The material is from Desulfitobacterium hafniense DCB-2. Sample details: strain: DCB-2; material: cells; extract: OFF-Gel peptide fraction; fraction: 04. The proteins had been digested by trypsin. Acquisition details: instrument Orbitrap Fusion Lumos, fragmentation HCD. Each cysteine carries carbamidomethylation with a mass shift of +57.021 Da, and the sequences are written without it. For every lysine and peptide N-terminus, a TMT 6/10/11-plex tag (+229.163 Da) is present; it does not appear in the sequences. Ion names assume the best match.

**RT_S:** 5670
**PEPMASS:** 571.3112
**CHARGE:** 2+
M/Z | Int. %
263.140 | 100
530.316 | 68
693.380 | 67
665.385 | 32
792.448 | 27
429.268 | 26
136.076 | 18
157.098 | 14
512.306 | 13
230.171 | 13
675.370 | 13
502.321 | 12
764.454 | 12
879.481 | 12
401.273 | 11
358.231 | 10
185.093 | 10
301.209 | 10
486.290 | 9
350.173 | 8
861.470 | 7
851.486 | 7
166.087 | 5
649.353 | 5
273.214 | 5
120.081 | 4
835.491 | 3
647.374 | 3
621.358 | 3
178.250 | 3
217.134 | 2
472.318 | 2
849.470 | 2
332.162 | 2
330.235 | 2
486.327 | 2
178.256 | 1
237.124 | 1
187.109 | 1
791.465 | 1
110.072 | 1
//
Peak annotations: [(166.09, "y1 +F"), (263.14, "y2 +P"), (350.17, "y3 +S"), (301.21, "b1 +A"), (358.23, "b2 +G"), (429.27, "b3 +A"), (530.32, "b4 +T"), (693.38, "b5 +Y"), (792.45, "b6 +V"), (879.48, "b7 +S"), (332.16, "y3-H2O"), (512.31, "b4-H2O"), (675.37, "b5-H2O"), (861.47, "b7-H2O"), (273.21, "a1"), (330.24, "a2"), (401.27, "a3"), (502.32, "a4"), (665.39, "a5"), (764.45, "a6"), (851.49, "a7"), (157.10, "int SP-CO"), (185.09, "int SP"), (187.11, "int VS"), (120.08, "imm(F)"), (136.08, "imm(Y)"), (230.17, "tag ion")]
Interpretation: AGATYVSPF (prob. 0.99)
Modified residues: only the fixed ones
Bond coverage: 8 of 8
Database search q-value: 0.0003
Protein: Probable transaldolase (tal, B8FZ81)
Termini: one end was not made by the enzyme